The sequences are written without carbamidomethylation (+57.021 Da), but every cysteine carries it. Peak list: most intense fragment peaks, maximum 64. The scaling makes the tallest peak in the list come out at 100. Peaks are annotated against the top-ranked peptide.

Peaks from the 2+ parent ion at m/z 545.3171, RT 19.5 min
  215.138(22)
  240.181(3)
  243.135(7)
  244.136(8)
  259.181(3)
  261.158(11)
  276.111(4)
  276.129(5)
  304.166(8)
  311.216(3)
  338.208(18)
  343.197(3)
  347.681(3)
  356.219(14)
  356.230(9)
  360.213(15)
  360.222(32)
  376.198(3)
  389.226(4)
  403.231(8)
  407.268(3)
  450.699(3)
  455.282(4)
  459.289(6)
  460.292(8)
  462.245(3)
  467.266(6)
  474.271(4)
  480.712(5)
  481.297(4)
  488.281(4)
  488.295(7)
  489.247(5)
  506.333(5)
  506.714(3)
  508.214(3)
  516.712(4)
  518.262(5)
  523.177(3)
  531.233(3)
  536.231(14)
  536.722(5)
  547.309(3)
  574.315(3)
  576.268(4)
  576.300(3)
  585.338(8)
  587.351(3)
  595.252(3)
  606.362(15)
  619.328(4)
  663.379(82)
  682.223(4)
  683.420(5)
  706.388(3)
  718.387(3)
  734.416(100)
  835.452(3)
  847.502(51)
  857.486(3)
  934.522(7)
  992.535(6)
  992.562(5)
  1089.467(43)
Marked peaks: y2 (261.16), y3 (360.22), y4 (459.29), y5 (606.36), y6 (663.38), y7 (734.42), y8 (847.50), b2 (243.14), b3 (356.22), y3-17 (343.20), b3-18 (338.21), a2 (215.14), int GFV (304.17), int GFVV (403.23)
Proposed sequence: ELLAGFVVNK [99%]
Modified residues: none; Mass error: -3.1 ppm; Matched intensity: 58%; Cleavages seen: 7 of 9; Protein's organism: Akkermansia muciniphila; Neutral mass: 1088.620 Da

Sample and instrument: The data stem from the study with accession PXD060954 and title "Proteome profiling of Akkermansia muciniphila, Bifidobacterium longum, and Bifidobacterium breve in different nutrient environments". Material from Akkermansia muciniphila ATCC BAA-835 was analysed. The sample: strain: ATCC BAA-835; treatment: monoculture; medium: BHI base medium; material: cell pellet; time: 24 h. Proteins were cut into peptides with trypsin. Instrument of acquisition: timsTOF Pro.